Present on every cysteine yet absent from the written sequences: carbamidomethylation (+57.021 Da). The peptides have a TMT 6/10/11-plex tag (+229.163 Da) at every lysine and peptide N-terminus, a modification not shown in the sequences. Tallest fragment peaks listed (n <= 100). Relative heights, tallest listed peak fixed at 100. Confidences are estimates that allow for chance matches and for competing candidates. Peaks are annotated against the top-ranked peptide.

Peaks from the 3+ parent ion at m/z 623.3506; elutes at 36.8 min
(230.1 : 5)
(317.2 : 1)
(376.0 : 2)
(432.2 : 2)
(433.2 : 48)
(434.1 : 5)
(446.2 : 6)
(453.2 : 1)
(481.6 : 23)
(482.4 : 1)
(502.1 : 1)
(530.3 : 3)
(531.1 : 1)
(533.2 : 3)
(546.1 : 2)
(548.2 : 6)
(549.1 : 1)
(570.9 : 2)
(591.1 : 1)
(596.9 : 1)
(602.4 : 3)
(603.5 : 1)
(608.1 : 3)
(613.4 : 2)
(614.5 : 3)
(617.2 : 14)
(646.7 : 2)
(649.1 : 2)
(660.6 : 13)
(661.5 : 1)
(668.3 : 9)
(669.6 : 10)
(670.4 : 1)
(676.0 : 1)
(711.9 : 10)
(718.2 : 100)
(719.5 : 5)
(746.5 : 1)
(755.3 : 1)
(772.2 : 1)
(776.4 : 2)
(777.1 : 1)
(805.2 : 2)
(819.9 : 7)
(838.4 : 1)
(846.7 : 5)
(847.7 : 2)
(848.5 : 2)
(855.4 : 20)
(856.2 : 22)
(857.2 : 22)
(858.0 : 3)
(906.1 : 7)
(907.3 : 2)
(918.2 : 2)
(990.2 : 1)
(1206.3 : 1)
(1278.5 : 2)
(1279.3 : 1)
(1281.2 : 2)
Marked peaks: 433.2 (y2), 548.2 (y3), 481.6 (y5 2+), 546.1 (y6 2+), 668.3 (y8 2+), 711.9 (y9 2+), 776.4 (y10 2+), 446.2 (b2), 533.2 (b3), 906.1 (b6), 660.6 (b8 2+), 718.2 (b9 2+), 530.3 (y3-H2O), 617.2 (precursor-H2O 3+), 434.1 (y2 iso1), 549.1 (y3 iso1), 907.3 (b6 iso1)
Best candidate: SESPFEGKN(deam)GK
How sure: 0.99
Molecular formula: C74[13C]12H137N16[15N]3O26
Bonds covered: 7 of 10
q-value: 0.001
Source protein: Microtubule-associated protein 1B (Map1b, P14873)
Position in protein: 1420-1430
Organism: Mus musculus
Residues whose order the peaks leave open: P4-F5, G7-K8, G10-K11

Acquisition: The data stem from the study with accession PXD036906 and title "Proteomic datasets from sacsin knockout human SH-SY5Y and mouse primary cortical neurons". The biological source of the sample is Mus musculus. The digest was prepared with trypsin. The technique used to fragment the peptides was CID. Fragment m/z values are accurate only to about 0.5.